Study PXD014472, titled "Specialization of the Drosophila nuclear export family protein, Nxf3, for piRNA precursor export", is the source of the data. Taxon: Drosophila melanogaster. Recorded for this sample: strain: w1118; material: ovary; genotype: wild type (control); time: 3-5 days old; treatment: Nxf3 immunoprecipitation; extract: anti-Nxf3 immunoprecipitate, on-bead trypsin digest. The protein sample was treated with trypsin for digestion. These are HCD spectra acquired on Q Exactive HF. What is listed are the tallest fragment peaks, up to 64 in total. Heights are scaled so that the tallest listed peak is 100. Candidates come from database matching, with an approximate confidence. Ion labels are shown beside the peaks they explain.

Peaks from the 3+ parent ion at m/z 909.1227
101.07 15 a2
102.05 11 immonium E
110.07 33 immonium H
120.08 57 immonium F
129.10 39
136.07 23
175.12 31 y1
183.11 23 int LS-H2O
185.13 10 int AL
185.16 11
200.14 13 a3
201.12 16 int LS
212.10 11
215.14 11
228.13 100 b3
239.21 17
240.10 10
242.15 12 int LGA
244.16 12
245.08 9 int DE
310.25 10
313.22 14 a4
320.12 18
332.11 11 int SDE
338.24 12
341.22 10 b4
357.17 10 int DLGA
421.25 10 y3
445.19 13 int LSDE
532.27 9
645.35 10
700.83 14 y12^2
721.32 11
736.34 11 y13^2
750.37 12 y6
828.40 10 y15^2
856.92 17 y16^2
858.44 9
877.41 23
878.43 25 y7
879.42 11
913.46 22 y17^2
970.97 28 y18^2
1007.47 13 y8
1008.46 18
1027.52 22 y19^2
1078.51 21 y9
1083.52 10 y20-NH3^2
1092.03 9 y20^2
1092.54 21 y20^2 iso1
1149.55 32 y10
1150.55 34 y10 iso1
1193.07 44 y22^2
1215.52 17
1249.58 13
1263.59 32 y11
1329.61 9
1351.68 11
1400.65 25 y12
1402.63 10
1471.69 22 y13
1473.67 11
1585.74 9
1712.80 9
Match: AGVLSDEIDLGALAHNAAEQAEEFVR
How sure: very high
Chemical formula: C117H185N33O42 | Precursor error: +4.0 ppm | Observed mass: 2724.346 Da | Residues the ladder does not order: A1-V3, S5-D6, A12-L13, A21-E23, F24-V25